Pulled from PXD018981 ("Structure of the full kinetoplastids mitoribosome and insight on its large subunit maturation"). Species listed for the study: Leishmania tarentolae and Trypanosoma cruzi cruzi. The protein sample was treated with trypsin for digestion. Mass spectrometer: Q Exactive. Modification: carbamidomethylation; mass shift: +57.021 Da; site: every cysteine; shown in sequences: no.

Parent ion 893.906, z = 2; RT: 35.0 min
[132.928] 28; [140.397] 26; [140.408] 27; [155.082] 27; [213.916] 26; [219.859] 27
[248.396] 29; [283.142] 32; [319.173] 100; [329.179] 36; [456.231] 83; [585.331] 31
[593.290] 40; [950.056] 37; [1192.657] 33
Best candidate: ATQSYNNNMGLHHSGR
Confidence in the match: about even
Also possible: none
Annotation: 155.08 (b2-H2O+) | 283.14 (b3-H2O+) | 319.17 (y3+) | 456.23 (y4+) | 593.29 (y5+)